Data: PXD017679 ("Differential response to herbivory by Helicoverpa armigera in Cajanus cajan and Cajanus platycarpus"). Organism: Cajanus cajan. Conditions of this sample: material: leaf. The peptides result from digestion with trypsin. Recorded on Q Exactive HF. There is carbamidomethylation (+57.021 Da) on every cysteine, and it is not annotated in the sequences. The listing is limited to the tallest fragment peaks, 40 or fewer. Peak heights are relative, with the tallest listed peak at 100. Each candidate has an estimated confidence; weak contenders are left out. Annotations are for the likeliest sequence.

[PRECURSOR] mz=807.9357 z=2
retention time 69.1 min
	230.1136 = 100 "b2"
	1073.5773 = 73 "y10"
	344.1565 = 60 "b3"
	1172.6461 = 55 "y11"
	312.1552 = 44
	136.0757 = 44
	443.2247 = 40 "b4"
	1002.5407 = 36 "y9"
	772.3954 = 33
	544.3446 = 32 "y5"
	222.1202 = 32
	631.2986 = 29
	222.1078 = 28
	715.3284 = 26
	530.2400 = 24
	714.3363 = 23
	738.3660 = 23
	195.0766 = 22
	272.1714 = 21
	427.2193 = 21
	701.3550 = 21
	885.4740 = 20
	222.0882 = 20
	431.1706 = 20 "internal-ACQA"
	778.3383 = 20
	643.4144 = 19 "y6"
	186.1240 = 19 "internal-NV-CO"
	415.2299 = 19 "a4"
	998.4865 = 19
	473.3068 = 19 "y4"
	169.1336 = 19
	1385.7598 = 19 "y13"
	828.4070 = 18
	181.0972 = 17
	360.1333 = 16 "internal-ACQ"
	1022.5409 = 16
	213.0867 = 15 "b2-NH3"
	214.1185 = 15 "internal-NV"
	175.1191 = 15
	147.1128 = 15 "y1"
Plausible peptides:
  TQNVVACQAVANIVK 99%
Elemental formula: C68H119N21O22S
Calculated mass: 1613.8559 Da
Precursor error: +0.6 ppm
Matched intensity: 51%
Bond coverage: 9 of 14
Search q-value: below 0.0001
Protein's organism: Cajanus cajan
Neutral mass: 1613.857 Da
Residues the ladder does not order: T1-Q2, C7-A9, N12-V14